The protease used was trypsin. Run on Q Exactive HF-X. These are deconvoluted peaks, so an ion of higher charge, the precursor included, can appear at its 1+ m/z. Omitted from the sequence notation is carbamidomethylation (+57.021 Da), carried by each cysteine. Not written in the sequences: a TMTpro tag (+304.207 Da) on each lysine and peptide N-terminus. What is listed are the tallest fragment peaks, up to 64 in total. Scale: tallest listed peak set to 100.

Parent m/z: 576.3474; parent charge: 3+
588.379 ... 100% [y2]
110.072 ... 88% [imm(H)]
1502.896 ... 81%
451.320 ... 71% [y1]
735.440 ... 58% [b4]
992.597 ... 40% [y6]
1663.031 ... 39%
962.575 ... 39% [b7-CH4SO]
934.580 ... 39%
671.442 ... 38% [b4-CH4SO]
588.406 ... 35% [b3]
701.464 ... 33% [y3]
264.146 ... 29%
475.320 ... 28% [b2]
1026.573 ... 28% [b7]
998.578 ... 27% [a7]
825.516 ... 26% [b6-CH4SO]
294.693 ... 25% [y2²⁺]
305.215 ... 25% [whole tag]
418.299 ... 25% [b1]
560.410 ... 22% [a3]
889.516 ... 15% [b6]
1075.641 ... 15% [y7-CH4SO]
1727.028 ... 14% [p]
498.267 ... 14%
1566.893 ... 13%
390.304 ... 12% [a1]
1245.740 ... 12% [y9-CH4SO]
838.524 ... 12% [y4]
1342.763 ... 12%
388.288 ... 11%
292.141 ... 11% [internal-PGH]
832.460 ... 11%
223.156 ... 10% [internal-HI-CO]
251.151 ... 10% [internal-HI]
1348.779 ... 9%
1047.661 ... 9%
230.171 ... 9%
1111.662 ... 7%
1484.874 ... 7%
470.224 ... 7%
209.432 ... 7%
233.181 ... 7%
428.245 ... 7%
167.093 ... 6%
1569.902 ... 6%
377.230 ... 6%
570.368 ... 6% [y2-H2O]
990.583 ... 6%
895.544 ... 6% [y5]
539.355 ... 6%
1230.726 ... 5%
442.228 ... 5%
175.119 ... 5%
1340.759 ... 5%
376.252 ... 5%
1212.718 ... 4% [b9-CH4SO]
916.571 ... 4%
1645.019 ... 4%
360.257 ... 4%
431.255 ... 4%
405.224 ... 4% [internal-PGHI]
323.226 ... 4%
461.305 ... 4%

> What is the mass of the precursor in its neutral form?
1726.020 Da; that is (m/z − 1.00728) times 3.

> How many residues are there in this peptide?
The peptide is 10 residues long.

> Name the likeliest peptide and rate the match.
IGIM[+15.9949]PGHIHK, probability 99%